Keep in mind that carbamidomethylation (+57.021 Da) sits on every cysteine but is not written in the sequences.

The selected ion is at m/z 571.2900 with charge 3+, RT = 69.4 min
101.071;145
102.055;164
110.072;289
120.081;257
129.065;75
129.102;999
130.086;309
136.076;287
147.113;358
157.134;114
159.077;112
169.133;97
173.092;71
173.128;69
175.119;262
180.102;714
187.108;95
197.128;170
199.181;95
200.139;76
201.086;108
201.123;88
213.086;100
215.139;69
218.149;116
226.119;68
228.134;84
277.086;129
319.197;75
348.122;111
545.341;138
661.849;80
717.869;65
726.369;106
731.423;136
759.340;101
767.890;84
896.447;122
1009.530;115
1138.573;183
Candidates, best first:
1. IM[Oxidation]EAIELYREETAK	99%
Mods: oxidation on M2; Monoisotopic mass: 1710.8498 Da; Intensity explained: 49%; Cleavages seen: 8 of 13; Protein match: WD repeat-containing protein 3 (WDR3, Q9UNX4); Protein's organism: Homo sapiens; Precursor neutral mass: 1710.848 Da; Residues the ladder does not order: I1-M2, A4-I5, Y8-E11
Assignments: imm. E at 102.055, y1-H2O at 129.102, y1-NH3 at 130.086, imm. Y at 136.076, y1 at 147.113, b2-CH4SO at 197.128, y2-H2O at 200.139, y2-NH3 at 201.123, y2 at 218.149, y3 at 319.197, internal M[Oxidation]EA at 348.122, y11^2 at 661.849, y12^2 at 726.369, y7 at 896.447, y8 at 1009.530, y9 at 1138.573

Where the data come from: The sample under study is from Homo sapiens. The sample: material: peripheral blood mononuclear cells; treatment: inflammatory stimulation plus dexamethasone; extract: nuclear proteins; method: Q Exactive LC-MS/MS. The proteins were cleaved with trypsin. Method used for fragmentation: HCD.